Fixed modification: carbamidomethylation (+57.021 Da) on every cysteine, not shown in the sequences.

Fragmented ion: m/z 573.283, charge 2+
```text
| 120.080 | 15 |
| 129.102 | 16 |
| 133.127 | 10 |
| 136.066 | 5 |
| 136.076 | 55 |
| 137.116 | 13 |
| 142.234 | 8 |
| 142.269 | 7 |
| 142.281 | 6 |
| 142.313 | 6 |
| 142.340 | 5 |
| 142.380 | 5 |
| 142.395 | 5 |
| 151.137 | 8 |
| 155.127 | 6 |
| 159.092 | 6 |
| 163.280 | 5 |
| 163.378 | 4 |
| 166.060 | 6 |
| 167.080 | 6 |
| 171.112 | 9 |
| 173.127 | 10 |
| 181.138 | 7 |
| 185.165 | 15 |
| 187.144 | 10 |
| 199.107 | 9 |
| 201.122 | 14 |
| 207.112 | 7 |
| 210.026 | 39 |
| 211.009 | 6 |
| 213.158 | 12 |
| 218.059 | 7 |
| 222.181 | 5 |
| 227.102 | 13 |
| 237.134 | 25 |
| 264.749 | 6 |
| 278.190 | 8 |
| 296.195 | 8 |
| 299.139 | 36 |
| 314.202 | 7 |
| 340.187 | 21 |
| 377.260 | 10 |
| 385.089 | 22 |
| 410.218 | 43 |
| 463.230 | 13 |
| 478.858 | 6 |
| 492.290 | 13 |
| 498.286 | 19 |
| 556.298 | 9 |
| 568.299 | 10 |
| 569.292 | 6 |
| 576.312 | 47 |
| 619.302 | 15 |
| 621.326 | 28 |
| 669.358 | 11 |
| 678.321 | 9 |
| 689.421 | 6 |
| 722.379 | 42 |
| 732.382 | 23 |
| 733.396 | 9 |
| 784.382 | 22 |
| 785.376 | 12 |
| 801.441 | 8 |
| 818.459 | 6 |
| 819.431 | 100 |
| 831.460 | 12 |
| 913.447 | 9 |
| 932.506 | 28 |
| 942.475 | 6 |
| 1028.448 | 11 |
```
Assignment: YYPTEDVPR(+6.02)
Posterior probability: 99%
Formula: C46[13C]6H74N12O17
Calculated mass: 1144.5496 Da
Intensity explained: 33%
Backbone bonds with an ion: 7 of 8
Measured neutral mass: 1144.551 Da
What each peak is: 136.076 -> imm. Y, 181.138 -> y1, 278.190 -> y2, 299.139 -> a2, 377.260 -> y3, 410.218 -> y7^2, 492.290 -> y4, 621.326 -> y5, 722.379 -> y6, 819.431 -> y7

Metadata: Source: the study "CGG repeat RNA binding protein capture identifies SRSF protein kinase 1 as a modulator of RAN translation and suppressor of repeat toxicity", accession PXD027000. organism=Homo sapiens. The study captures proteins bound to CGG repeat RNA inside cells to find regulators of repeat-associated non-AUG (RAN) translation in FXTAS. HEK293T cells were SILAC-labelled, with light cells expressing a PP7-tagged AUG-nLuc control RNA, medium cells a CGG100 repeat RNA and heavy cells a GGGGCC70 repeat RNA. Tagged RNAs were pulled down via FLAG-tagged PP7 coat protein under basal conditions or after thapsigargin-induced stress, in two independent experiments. Recorded for this sample: strain: HEK293T; material: cells; extract: FLAG pull-down of PP7-tagged RNA. The protease here was trypsin. Instrument = Orbitrap Fusion; fragmentation = HCD.